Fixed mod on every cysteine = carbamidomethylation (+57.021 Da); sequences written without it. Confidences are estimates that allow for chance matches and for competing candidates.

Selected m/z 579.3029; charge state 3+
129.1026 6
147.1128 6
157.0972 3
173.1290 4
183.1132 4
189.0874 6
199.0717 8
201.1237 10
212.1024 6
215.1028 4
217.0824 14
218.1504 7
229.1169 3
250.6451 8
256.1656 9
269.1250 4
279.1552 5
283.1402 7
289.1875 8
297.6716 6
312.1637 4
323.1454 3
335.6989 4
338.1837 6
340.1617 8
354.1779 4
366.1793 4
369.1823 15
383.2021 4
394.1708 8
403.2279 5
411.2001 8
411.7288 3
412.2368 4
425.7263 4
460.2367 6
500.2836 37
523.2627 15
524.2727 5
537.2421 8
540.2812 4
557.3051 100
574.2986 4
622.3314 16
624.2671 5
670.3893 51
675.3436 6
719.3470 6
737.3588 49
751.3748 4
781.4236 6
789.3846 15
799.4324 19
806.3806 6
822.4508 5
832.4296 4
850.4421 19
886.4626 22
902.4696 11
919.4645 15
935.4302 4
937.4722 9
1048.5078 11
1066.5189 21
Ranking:
- LSHGQVDLSELGPNAAK - 99%
Formula: C74H122N22O26
Explained intensity: 84%
Backbone bonds with an ion: 14 of 16
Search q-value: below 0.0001
Protein: Glutamine--fructose-6-phosphate aminotransferase [isomerizing] (glmS, Q7NA97)
Taxon: Photorhabdus laumondii
Observed mass: 1734.887 Da
Marked peaks:
557.3051 y6
670.3893 y7
737.3588 b7
500.2836 y5
886.4626 y9
1066.5189 b10
850.4421 b8
799.4324 y8
622.3314 b6
919.4645 b9-H2O
369.1823 b7++
523.2627 b5
217.0824 internal SE
1048.5078 b10-H2O
201.1237 b2
937.4722 b9
199.0717 internal SE-H2O
340.1617 internal GPNA
289.1875 y3
250.6451 y5++
283.1402 internal PNA
218.1504 y2
338.1837 b3
147.1128 y1
189.0874 internal SE-CO
781.4236 y8-H2O
129.1026 y1-H2O
212.1024 internal PN
719.3470 b7-H2O
460.2367 b9-H2O++
403.2279 y4
822.4508 a8
524.2727 b5 isotope
279.1552 y6++
425.7263 b8++
335.6989 y7++
269.1250 internal GPN
354.1779 internal PNAA
751.3748 b15-NH3++
173.1290 a2
540.2812 y6-NH3
183.1132 b2-H2O
832.4296 b8-H2O
215.1028 internal VD
229.1169 internal DL
323.1454 internal HGQ

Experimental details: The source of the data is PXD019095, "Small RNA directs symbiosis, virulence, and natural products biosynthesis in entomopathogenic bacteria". The biological source of the sample is Photorhabdus laumondii. Proteins were subjected to digestion with trypsin. Instrument: Q Exactive.